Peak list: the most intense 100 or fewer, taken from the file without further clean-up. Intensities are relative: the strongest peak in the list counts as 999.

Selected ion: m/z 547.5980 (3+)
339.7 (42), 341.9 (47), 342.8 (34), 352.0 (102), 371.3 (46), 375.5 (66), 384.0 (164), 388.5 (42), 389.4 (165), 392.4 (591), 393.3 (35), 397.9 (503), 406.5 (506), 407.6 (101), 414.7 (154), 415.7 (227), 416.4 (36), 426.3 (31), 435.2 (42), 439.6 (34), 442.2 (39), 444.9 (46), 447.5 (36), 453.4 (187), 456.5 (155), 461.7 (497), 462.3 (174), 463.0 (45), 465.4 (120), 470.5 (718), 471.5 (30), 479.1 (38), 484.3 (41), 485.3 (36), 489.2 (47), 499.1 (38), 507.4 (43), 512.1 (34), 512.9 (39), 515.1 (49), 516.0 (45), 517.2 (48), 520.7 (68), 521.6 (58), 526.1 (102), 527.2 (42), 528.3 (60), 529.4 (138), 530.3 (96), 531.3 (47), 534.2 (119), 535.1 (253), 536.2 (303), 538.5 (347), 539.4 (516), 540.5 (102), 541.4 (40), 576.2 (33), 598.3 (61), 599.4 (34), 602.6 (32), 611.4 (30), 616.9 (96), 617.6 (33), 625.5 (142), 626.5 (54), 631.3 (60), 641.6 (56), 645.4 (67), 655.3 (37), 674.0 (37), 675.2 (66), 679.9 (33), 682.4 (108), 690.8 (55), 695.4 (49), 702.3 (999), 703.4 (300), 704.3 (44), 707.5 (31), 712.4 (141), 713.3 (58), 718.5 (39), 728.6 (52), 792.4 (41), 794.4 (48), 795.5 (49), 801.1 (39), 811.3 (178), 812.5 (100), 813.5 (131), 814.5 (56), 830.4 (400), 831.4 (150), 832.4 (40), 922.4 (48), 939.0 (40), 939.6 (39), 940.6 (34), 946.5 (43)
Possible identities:
  ANFHGANVQYFGSTK, very strong
Elemental formula: C74H105N21O22 | Calculated mass: 1639.7743 Da | Precursor error: -1.3 ppm | Bonds covered: 6 of 14
Peak assignments: 392.4 y4 | 539.4 y5 | 702.3 y6 | 352.0 y6²⁺ | 830.4 y7 | 415.7 y7²⁺ | 465.4 y8²⁺ | 598.3 b6 | 712.4 b7 | 811.3 b8 | 406.5 b8²⁺ | 939.6 b9 | 470.5 b9²⁺ | 625.5 b11²⁺ | 456.5 y8-H2O²⁺ | 393.3 y4 13C | 540.5 y5 13C | 703.4 y6 13C | 713.3 b7 13C | 812.5 b8 13C | 831.4 y7 13C

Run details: Organisms in this study: Bathymodiolus thermophilus and Bathymodiolus azoricus. Sample details: material: gill tissue. enzyme=trypsin. MS2 resolution: low (0.5 m/z tolerance).